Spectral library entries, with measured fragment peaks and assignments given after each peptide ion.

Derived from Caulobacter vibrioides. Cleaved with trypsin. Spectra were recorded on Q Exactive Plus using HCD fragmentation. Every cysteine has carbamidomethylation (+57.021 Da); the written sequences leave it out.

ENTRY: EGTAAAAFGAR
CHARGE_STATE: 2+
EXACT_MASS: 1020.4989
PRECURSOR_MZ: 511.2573
        mz         RA        Ion
     72.08      19.69
     74.06      31.84 immonium T
     84.04      19.62 immonium E-H2O
     84.08      13.31
     86.10      45.70
     87.06       2.23
    101.07       9.62  int GA-CO
    102.06      15.04         a1
    110.07      31.47
    112.09       8.62 immonium R-NH3
    113.07       4.79
    115.09      10.78  int AA-CO
    120.08      21.35 immonium F
    127.09       4.61
    129.07       3.35     int GA
    129.10      14.82
    136.08      14.75
    141.07       3.53
    143.08      12.78     int AA
    145.10      15.58  int TA-CO
    147.11       4.49
    155.08       7.33 int TA-H2O
    158.09       9.96     y1-NH3
    159.08       3.43         a2
    169.06      14.76     b2-H2O
    173.09      15.81     int TA
    175.12      36.94         y1
    180.41       2.38
    183.11       2.73
    187.07      14.90         b2
    212.10       3.65
    214.12       2.93    int AAA
    224.10      15.55
    226.12       4.79 int TAA-H2O
    242.11      11.47
    244.13       2.55    int TAA
    246.16       4.06         y2
    252.10      11.04
    269.12       3.02
    270.11      38.48     b3-H2O
    286.15       7.82     y3-NH3
    288.12      10.42         b3
    291.07       2.48
    295.14      32.01
    303.18      19.29         y3
    306.15      10.83
    313.15      22.24
    314.13       3.84
    323.13      23.84
    341.15      41.14     b4-H2O
    347.17       3.09   int AAFG
    384.19       8.18
    394.17       9.17
    412.18      18.91     b5-H2O
    433.22       8.10     y4-NH3
    450.25      34.81         y4
    465.21       3.75
    474.24       8.57
    483.22       2.86     b6-H2O
    521.28      57.67         y5
    575.30       3.14
    592.32     100.00         y6
    616.31       3.75
    646.35       3.85
    663.36      82.03         y7
    734.39      33.86         y8
    835.43       4.04         y9
Estimated probability: 0.99

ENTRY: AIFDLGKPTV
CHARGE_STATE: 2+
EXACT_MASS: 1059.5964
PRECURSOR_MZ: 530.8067
        mz         RA        Ion
     84.05       1.73
     84.08       9.91 immonium K-NH3
     86.10      80.42 immonium L/I
     89.06       2.10
    101.07       1.28
    103.04       1.56
    104.05       4.89
    118.09       2.50         y1
    120.08      56.69 immonium F
    127.09       1.85
    129.10      41.14
    136.08       4.11
    147.11       1.55
    157.13     100.00         a2
    159.09       4.80
    171.11       2.06     int LG
    175.12       1.76
    185.11       1.34
    185.13      35.55         b2
    185.14       1.83
    185.16       1.81
    186.12      31.74     int GK
    187.11       9.74
    199.11       7.62     int PT
    200.14       1.84
    201.12       4.76     y2-H2O
    213.16       1.29
    217.10       5.05
    219.13       5.10         y2
    226.16       1.42     int KP
    228.70       1.78
    229.12       4.65     int DL
    235.11       6.65  int FD-CO
    244.17       6.51
    263.10      15.92     int FD
    286.14       1.47
    286.18       8.80
    298.18       2.01     y3-H2O
    299.21      11.25    int LGK
    316.15       1.34
    316.19      30.93         y3
    376.19       5.99    int IFD
    414.23       1.43
    433.20       3.80
    444.28       4.74         y4
    447.22       1.99         b4
    501.30      13.68         y5
    542.33       1.39
    543.33       1.40
    561.30       5.36
    614.39      10.55         y6
    729.41       7.26         y7
    745.40       1.83
    876.48      10.19         y8
Estimated probability: 0.99

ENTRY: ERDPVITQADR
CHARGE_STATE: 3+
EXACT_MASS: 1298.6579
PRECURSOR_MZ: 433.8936
        mz         RA        Ion
    101.07      18.70 immonium Q
    102.06      25.27         a1
    110.07       5.61
    112.09      10.15 immonium R-NH3
    115.09      12.33
    116.07       8.80
    119.08      11.15
    120.08       5.05
    129.07       3.04
    129.10      40.77
    136.08       3.50
    143.08       2.51
    157.13      12.94
    158.09      15.66     y1-NH3
    167.08       3.31
    175.12      91.06         y1
    185.13       4.33
    187.14       3.20  int IT-CO
    195.08      16.27
    199.11      10.32
    200.14       8.17
    201.09       4.47       b3++
    212.10      14.53 int TQ-H2O
    213.09      13.70     int DP
    215.14       3.23     int IT
    215.64       4.53
    226.12       3.36
    227.10      14.12
    229.13       5.87
    230.11      15.76     int TQ
    236.12       3.18   y4-H2O++
    240.10      13.43
    241.08       3.66
    246.16      19.23
    249.62       3.13       b4++
    256.17       2.90
    256.61       9.31
    268.63       4.65
    269.12       9.25     b2-NH3
    273.12       3.30     y2-NH3
    276.15      10.16
    277.63       9.48
    285.16      18.52
    286.15      12.24         b2
    290.14       5.27         y2
    295.65       4.44       y5++
    297.16       2.85
    298.14       4.29
    300.17       5.23
    315.16       3.53
    317.19      71.39
    326.16       4.85
    328.16       3.00
    342.13       2.96
    355.20       3.41
    361.18      34.16         y3
    364.21      12.65
    376.68       4.39
    383.17      14.33     b3-H2O
    390.68       3.03
    401.18      35.13         b3
    412.20       3.58
    426.20       5.61
    427.55       5.04
    427.89       5.09   p-H2O+++
    430.28      47.75
    471.23       3.21     y4-H2O
    472.22      12.04     y4-NH3
    480.22       9.40     b4-H2O
    484.29       3.18
    489.24      40.14         y4
    498.23      31.54         b4
    501.31      55.62
    507.25       3.12
    536.25       4.10
    537.23      12.13
    541.26       3.83
    546.26       3.73
    554.26       3.45
    555.24      34.62
    569.30      50.24         a5
    579.28       4.06     b5-H2O
    590.29      79.49         y5
    597.30     100.00         b5
    612.34       5.23
    630.35      14.48
    652.29       3.38
    678.27       4.64
    682.39      12.40         a6
    703.37      25.29         y6
    710.38      15.33         b6
    727.41      21.14
    781.33       9.99
    852.37       3.21
Estimated probability: 0.99

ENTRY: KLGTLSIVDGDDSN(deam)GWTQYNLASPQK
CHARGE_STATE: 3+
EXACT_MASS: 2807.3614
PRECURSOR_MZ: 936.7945
        mz         RA        Ion
    201.12      20.53
    213.16      17.21
    226.12      21.74
    228.13       6.09
    228.27       6.02
    228.29       7.71
    229.12       9.44
    272.16       9.53    int LGT
    328.19     100.00    int IVD
    342.20      10.03
    371.53       7.47
    372.22      87.94         y3
    413.28      31.52   int LSIV
    414.27       6.03
    427.25       8.44
    441.27      11.99
    454.27       7.86
    459.26      71.09         y4
    478.27       8.99
    513.34      11.99         b5
    521.08      96.44
    530.29      26.39         y5
    540.33       8.98
    643.38      10.55         y6
    655.36       9.08
    713.46      10.20         b7
    757.42      27.25         y7
    812.53      11.24         b8
    813.53      12.57
    880.93       6.74      b17++
    889.12       6.83
    920.49      51.86         y8
    927.56      12.08         b9
    968.18       7.24
    968.49      11.09
   1018.52      12.57
   1019.53      28.49
   1048.54      31.76         y9
   1149.60      53.56        y10
   1153.63      11.11
   1214.61       8.87        b12
   1216.63      26.54
   1217.63      63.82
   1268.66       7.49
   1331.65       9.63      b25++
   1332.65      25.93
   1333.62      10.52
   1351.67      11.35
   1431.71      19.46
   1473.70      11.21        b15
   1474.71      12.13    b15 13C
   1660.77       7.74
Estimated probability: 0.95

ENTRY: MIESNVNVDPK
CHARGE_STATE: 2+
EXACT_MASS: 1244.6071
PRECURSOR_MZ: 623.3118
        mz         RA        Ion
     86.10      13.62 immonium L/I
     87.06       1.29 immonium N
    102.06       4.04 immonium E
    104.05      19.27 immonium M
    110.07       1.88
    129.10       8.28     y1-H2O
    130.09       9.39     y1-NH3
    133.04      12.44
    143.12       1.15
    147.11       2.23         y1
    157.10       4.70
    157.13       1.89
    171.08       1.78
    172.12      21.79
    173.09       2.06
    175.11      11.01
    201.09      10.05
    203.10       6.48
    214.12       1.67     int NV
    217.14     100.00         a2
    226.15       4.44     y2-H2O
    234.09       3.67
    242.15       1.60
    243.13       5.21     int IE
    244.17      49.05         y2
    245.13      18.27         b2
    254.11       1.49
    262.09       1.38
    272.12       9.01
    301.15       1.25    int SNV
    313.11       3.47 int ESN-H2O
    319.11       1.31
    322.19       1.70
    329.14       2.15    int NVD
    331.12       4.46    int ESN
    345.12       1.53
    359.19       5.72         y3
    374.17       1.20         b3
    384.19       1.25
    402.20       1.34
    412.18       1.84
    430.19       3.78   int ESNV
    458.26       1.41         y4
    496.24       1.24
    514.27       3.65
    546.30       6.16
    572.30       5.15         y5
    625.28       8.73
    629.29       2.09
    661.33       1.22
    671.37       2.31         y6
    724.34       1.93
    732.36       3.74
    758.33       5.96
    759.32       1.26
    781.36      12.13
    785.41       2.15         y7
    860.42      10.49
    872.45       9.85         y8
    873.44       1.32
    882.41      10.63
    973.50       1.68
    983.47       1.69     y9-H2O
    984.47       2.08     y9-NH3
   1001.49      19.12         y9
   1042.45       8.50
   1114.56       1.67        y10
Estimated probability: 0.99